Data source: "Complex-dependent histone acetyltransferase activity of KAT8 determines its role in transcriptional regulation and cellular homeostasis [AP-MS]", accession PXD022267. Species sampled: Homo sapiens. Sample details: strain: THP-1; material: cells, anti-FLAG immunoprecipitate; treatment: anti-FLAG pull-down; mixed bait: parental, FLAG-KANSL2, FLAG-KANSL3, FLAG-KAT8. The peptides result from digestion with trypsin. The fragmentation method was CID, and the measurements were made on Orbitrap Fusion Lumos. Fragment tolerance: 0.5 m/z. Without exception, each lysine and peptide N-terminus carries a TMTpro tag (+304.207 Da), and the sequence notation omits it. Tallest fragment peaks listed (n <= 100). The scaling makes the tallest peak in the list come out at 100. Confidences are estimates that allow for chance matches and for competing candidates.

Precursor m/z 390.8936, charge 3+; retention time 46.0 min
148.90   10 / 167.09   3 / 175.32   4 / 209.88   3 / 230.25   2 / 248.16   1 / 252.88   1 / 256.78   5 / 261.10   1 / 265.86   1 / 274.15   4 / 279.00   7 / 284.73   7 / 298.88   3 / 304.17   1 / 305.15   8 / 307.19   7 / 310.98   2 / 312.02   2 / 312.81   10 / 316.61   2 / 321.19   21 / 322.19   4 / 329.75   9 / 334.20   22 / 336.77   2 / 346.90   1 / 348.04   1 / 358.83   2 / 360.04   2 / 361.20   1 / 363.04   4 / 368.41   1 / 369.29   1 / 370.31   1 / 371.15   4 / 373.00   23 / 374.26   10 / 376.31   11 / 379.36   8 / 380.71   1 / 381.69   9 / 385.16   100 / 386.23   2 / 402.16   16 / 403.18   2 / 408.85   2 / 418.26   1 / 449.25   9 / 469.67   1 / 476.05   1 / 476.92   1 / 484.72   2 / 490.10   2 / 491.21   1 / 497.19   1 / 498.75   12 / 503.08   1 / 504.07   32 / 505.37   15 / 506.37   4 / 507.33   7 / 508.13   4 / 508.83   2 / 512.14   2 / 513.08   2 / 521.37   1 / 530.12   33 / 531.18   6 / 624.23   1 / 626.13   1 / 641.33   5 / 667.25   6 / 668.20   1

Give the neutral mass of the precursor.
The m/z less the proton mass (1.00728), all multiplied by 3, is 1169.659 Da.

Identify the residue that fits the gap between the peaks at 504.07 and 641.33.
Peak-to-peak difference 137.26; matches histidine (H), residue mass 137.06.

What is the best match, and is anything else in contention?
AQHQQVR (very strong, 99%)

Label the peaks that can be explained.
[(274.15, "y2"), (321.19, "b3++"), (334.20, "y5++"), (376.31, "b1 or b4-H2O++"), (402.16, "y3"), (403.18, "y3 isotope"), (449.25, "b5++"), (498.75, "b6++"), (504.07, "b2"), (530.12, "y4"), (531.18, "y4 isotope"), (641.33, "b3"), (667.25, "y5"), (668.20, "y5 isotope")]